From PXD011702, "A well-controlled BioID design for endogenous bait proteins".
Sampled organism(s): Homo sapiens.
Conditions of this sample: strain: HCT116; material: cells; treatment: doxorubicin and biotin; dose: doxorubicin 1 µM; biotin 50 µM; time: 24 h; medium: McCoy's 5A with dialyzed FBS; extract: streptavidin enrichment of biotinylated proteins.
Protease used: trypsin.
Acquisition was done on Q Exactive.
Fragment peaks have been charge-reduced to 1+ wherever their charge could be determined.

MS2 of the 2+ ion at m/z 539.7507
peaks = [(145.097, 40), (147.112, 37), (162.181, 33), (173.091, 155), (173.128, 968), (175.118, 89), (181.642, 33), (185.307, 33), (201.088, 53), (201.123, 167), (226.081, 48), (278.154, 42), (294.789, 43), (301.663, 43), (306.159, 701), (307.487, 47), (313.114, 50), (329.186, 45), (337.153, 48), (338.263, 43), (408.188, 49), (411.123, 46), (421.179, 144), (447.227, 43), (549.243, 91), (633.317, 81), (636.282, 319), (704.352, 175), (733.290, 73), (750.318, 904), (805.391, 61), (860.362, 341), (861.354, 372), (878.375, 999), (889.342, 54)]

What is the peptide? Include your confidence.
SIQNSQDMR (very high, 99%)

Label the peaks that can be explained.
- a(2), 173.128
- y(1), 175.118
- b(2), 201.123
- y(2), 306.159
- y(4), 549.243
- y(5), 636.282
- y(6)-NH3, 733.290
- y(6), 750.318
- y(7)-H2O, 860.362
- y(7)-NH3, 861.354
- y(7), 878.375

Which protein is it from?
BAG family molecular chaperone regulator 2 (BAG2, O95816), residues 62 to 70.

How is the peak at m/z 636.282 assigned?
Peak at m/z 636.282, assigned y(5): the last 5 residues (SQDMR), charge 1+.

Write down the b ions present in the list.
b2.